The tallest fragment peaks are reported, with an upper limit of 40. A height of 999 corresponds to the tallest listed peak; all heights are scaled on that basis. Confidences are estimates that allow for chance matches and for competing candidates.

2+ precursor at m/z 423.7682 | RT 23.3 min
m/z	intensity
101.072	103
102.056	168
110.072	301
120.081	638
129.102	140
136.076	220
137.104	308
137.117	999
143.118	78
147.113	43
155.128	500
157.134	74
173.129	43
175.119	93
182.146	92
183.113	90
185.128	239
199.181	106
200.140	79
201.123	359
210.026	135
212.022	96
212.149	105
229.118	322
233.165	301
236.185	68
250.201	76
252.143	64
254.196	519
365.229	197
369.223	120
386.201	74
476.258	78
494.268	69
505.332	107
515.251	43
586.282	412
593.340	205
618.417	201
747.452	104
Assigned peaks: {"immonium E": 102.056, "y(1)-H2O": 137.117, "y(1)": 155.128, "a(2)": 201.123, "b(2)": 229.118, "y(2)-H2O": 236.185, "y(2)": 254.196, "y(6)-H2O++": 365.229, "y(3)": 369.223, "internal EIK[+8.0142]D": 494.268, "y(4)": 505.332, "b(5)": 593.340, "y(5)": 618.417}
Candidate sequences:
* VEIK[+8.0142]DVK[+8.0142] - 99%
Mods: a heavy SILAC label on K4 and a heavy SILAC label on K7
Chemical formula: C25[13C]12H67N5[15N]4O12
Calculated mass: 845.5193 Da
Error: +3.0 ppm
Intensity explained: 48%
Bond coverage: 5 of 6
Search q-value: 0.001
Measured neutral mass: 845.522 Da

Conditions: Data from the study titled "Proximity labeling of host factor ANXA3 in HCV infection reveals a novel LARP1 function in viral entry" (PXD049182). SILAC-labeled Huh7.5 cells, biotin labeling, streptavidin pull-down of mixed light/heavy lysates, SDS-PAGE and in-gel trypsin digestion; nanoAcquity C18 60 min gradient, Q Exactive DDA top15 HCD. Experimental condition: organism: Homo sapiens; hepatitis C virus; strain: Huh7.5; material: cell lysate streptavidin pull-down; extract: biotinylated proteins, streptavidin enrichment, in-gel trypsin digest. Digested with trypsin. Acquired on Q Exactive with HCD.